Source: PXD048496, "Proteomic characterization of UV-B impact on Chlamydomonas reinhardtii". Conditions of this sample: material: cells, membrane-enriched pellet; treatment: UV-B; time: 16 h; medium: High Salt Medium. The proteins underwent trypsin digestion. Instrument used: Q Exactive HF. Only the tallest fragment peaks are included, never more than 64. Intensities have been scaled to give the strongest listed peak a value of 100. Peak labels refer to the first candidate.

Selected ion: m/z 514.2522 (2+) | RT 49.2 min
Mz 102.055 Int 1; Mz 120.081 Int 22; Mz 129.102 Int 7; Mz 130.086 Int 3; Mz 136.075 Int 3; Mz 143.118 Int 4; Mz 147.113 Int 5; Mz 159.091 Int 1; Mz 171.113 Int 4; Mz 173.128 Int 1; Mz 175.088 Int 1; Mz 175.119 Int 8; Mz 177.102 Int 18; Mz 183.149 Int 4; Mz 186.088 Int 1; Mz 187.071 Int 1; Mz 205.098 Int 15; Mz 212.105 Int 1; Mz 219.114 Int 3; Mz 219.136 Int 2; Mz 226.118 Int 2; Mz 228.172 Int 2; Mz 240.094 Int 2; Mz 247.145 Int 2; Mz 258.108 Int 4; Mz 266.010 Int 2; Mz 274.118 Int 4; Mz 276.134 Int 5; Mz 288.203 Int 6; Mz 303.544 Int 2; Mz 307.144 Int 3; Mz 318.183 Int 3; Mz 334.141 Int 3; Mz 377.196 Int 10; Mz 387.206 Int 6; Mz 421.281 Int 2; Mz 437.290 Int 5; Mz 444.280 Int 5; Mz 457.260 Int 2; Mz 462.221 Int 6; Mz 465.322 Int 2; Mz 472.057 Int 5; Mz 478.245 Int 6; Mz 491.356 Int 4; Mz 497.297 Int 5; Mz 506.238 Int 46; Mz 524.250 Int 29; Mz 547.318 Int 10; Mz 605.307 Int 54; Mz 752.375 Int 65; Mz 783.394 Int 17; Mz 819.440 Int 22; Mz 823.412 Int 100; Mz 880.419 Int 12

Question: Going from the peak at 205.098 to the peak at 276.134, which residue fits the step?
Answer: Observed 71.036, residue mass 71.037, matched to alanine (A).

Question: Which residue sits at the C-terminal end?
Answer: Arginine, symbol R.

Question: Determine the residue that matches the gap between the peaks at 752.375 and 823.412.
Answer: Peak-to-peak difference 71.037; matches alanine (A), residue mass 71.037.

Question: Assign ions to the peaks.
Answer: 102.055 -> imm(E), 120.081 -> imm(F), 175.119 -> y1, 177.102 -> a2, 205.098 -> b2, 219.114 -> internal FA, 247.145 -> internal FV, 276.134 -> b3, 318.183 -> internal AFV, 377.196 -> y3, 506.238 -> y4, 605.307 -> y5, 752.375 -> y6, 823.412 -> y7

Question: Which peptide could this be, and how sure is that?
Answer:
- GFAFVEMAR (prob. 90%)

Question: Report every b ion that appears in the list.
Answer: b2 and b3.

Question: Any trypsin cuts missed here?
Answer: No, none.

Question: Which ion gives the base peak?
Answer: Ion: y7. m/z: 823.412. Corresponds to the last 7 residues (AFVEMAR), charge 1+.

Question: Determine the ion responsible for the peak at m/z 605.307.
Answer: Ion: y5. m/z: 605.307. Corresponds to the last 5 residues (VEMAR), charge 1+.